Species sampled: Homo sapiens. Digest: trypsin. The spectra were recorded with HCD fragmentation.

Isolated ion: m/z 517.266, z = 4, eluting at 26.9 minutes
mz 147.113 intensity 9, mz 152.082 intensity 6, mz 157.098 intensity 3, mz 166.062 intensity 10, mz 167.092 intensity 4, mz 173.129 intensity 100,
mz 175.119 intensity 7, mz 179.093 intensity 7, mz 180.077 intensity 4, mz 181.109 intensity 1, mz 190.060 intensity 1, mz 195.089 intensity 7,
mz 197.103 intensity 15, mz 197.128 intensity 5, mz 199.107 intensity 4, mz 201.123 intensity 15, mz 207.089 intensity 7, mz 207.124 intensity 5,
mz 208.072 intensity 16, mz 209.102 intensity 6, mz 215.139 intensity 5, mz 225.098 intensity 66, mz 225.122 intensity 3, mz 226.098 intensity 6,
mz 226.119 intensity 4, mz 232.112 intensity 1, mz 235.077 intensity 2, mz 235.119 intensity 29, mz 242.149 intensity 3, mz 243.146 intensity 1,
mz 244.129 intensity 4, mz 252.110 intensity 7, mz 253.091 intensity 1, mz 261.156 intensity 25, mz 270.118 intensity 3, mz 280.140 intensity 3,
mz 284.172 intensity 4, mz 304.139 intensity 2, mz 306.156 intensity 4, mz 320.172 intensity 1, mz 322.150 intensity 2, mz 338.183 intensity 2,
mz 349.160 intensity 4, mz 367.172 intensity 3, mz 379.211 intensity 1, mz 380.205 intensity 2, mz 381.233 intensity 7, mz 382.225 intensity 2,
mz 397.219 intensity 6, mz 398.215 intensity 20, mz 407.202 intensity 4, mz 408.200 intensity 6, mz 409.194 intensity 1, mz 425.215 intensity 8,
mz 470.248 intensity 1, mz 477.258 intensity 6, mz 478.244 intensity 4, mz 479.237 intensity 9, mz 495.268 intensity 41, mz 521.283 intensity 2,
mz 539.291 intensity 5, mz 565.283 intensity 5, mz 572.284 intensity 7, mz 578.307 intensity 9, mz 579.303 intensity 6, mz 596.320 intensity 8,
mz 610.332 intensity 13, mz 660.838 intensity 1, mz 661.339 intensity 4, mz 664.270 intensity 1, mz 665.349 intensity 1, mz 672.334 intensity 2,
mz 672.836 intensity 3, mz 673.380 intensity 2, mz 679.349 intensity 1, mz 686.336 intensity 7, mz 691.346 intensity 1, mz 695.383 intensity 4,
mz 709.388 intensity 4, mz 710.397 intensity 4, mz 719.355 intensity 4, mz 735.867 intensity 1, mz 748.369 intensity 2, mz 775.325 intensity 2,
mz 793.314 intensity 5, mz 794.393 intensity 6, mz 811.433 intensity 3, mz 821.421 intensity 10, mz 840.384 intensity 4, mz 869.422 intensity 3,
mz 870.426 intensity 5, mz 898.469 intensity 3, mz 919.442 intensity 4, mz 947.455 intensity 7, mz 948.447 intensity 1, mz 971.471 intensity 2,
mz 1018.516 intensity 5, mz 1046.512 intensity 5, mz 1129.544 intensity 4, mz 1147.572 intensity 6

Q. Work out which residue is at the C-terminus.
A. Lysine, K.

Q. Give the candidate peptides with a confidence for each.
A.
1) SLSHPSHSRPGPMVTPHNK [0.99]

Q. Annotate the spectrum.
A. a2 173.129 | int. SH 225.098 | y4 495.268 | int. HP 235.119 | y2 261.156 | y3 398.215 | int. SH-CO 197.103 | b2 201.123 | y15++ 821.421 | y1 147.113 | y5-H2O 578.307 | b4 425.215 | y5 596.320 | b11++ 572.284 | int. HN 252.110 | b13++ 686.336 | int. SH-H2O 207.089 | a4 397.219 | y4-H2O 477.258 | int. HP-CO 207.124 | int. PSHSR 565.283 | y6 695.383 | y2-NH3 244.129 | int. PHN 349.160 | y4-NH3 478.244 | int. TP 199.107 | b4-H2O 407.202 | int. SHP-H2O 304.139 | y3-H2O 380.205 | b9-H2O 971.471 | int. LSH 338.183 | int. SHP 322.150 | b14++ 735.867 | y2-H2O 243.146 | int. LSH-H2O 320.172

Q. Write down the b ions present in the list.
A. b2, b4, b11, b13 and b14.

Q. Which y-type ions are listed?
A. y1, y2, y3, y4, y5, y6 and y15.

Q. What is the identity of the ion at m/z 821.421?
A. m/z 821.421 is identified as y15++, representing the last 15 residues (PSHSRPGPMVTPHNK), charge 2+.